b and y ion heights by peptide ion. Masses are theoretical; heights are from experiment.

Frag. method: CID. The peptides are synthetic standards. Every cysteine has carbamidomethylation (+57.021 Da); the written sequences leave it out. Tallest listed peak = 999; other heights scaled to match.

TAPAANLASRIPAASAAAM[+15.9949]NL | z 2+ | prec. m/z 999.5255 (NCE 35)
393.180=10 = y3+
464.217=10 = y4+
535.254=20 = y5+
606.292=20 = y6+
693.324=40 = y7+
764.361=30 = y8+
767.920=10 = b17++
797.415=10 = b9+
803.439=20 = b18++
835.398=20 = y9+
876.957=40 = b19++
932.451=869 = y10+
933.978=350 = b20++
949.002=20 = y20++
953.516=100 = b10+
1045.535=60 = y11+
1066.600=999 = b11+
1163.653=20 = b12+
1234.690=40 = b13+
1305.727=90 = b14+
1392.759=50 = b15+
1463.797=50 = b16+
1534.834=60 = b17+
1605.871=40 = b18+

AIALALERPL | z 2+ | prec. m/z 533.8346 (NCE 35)
185.128=50 = b2+
229.155=470 = y2+
256.166=130 = b3+
314.195=10 = y5++
369.250=130 = b4+
385.256=220 = y3+
406.255=40 = y7++
419.761=120 = b8++
440.287=300 = b5+
441.774=140 = y8++
468.287=240 = b9++
498.316=70 = y9++
514.298=440 = y4+
553.371=270 = b6+
627.382=430 = y5+
682.413=160 = b7+
698.420=390 = y6+
811.504=100 = y7+
838.515=999 = b8+
882.541=140 = y8+
935.567=30 = b9+

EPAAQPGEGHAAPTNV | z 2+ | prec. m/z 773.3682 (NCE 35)
232.129=10 = y2+
369.177=20 = b4+
430.230=480 = y4+
497.235=60 = b5+
501.267=50 = y5+
523.239=10 = b11++
525.254=50 = y11++
558.757=20 = b12++
572.304=30 = y6+
589.283=20 = y12++
607.283=20 = b13++
624.802=30 = y13++
651.310=30 = b7+
657.807=80 = b14++
660.321=60 = y14++
709.363=70 = y7+
714.829=130 = b15++
766.384=40 = y8+
895.427=20 = y9+
952.448=20 = y10+
974.433=10 = b10+
1045.470=30 = b11+
1049.501=999 = y11+
1116.507=220 = b12+
1177.560=30 = y12+